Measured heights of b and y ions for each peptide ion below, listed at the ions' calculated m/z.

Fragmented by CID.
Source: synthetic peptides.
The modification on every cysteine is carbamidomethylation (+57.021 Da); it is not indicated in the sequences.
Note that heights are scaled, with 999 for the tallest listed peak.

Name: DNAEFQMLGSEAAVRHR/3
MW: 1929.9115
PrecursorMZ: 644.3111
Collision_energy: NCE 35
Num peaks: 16
230.077 90 b2
284.177 30 y4(2+)
301.114 60 b3
430.157 70 b4
463.252 20 y8(2+)
491.762 140 y9(2+)
548.305 150 y10(2+)
577.225 50 b5
613.825 270 y11(2+)
677.854 320 y12(2+)
705.284 10 b6
751.388 719 y13(2+)
815.910 969 y14(2+)
836.324 10 b7
851.428 999 y15(2+)
949.408 10 b8

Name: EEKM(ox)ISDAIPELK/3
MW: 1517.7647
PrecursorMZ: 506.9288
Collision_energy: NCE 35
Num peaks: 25
243.650 90 y4(2+)
260.197 40 y2
300.192 30 y5(2+)
335.710 20 y6(2+)
367.673 20 b6(2+)
387.187 30 b3
389.239 10 y3
393.224 30 y7(2+)
425.187 20 b7(2+)
436.740 50 y8(2+)
460.705 40 b8(2+)
486.292 999 y4
493.282 20 y9(2+)
517.247 70 b9(2+)
599.376 120 y5
630.295 90 b11(2+)
630.847 20 y11(2+)
647.307 30 b5
670.413 80 y6
686.837 140 b12(2+)
695.368 30 y12(2+)
785.440 130 y7
872.472 20 y8
920.403 30 b8
1033.487 10 b9

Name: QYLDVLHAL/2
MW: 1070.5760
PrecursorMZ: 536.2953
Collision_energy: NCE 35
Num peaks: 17
203.139 60 y2
292.129 130 b2
340.198 390 y3
390.734 190 y7(2+)
405.213 130 b3
435.229 90 b7(2+)
453.282 999 y4
470.748 430 b8(2+)
520.240 40 b4
552.350 859 y5
619.309 40 b5
667.377 649 y6
732.393 80 b6
780.461 330 y7
869.452 30 b7
940.489 40 b8
943.525 20 y8

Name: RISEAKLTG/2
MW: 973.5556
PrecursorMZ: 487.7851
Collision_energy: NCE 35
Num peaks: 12
177.087 141 y2
270.192 42 b2
290.171 84 y3
343.203 84 b6(2+)
357.224 84 b3
399.745 999 b7(2+)
418.266 70 y4
450.269 506 b8(2+)
557.304 352 b5
685.399 915 b6
798.483 324 b7
818.462 14 y8

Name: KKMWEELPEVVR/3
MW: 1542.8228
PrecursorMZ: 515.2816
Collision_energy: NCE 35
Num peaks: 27
175.119 40 y1
187.132 10 y3(2+)
274.187 30 y2
300.179 569 y5(2+)
352.183 20 b5(2+)
356.721 60 y6(2+)
373.256 110 y3
388.238 20 b3
416.705 30 b6(2+)
421.243 20 y7(2+)
473.247 629 b7(2+)
485.764 30 y8(2+)
502.298 140 y4
521.773 10 b8(2+)
574.317 20 b4
578.803 30 y9(2+)
586.294 40 b9(2+)
599.351 999 y5
635.829 30 b10(2+)
644.324 30 y10(2+)
685.363 40 b11(2+)
703.360 30 b5
708.371 80 y11(2+)
712.435 60 y6
832.402 50 b6
841.478 20 y7
945.486 180 b7

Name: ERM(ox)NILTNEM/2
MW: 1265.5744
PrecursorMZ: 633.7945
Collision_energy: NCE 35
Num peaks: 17
279.101 130 y2
286.151 20 b2
393.144 150 y3
433.186 20 b3
494.192 470 y4
494.748 130 b8(2+)
547.229 40 b4
559.269 999 b9(2+)
569.273 440 y9(2+)
607.276 609 y5
660.313 559 b5
720.360 30 y6
773.397 689 b6
874.445 320 b7
981.438 20 y8
988.488 150 b8
1117.531 50 b9

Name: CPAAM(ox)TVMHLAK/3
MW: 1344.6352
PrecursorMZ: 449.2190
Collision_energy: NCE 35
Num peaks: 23
147.113 88 y1
218.150 118 y2
234.650 59 y4(2+)
258.091 88 b2
300.170 88 y5(2+)
329.128 118 b3
331.234 88 y3
349.705 147 y6(2+)
400.165 323 b4
468.293 235 y4
473.746 264 y8(2+)
508.212 118 b9(2+)
509.265 264 y9(2+)
544.783 882 y10(2+)
547.200 88 b5
564.754 147 b10(2+)
593.310 411 y11(2+)
599.333 999 y5
600.272 529 b11(2+)
648.248 206 b6
698.402 118 y6
747.316 29 b7
799.449 59 y7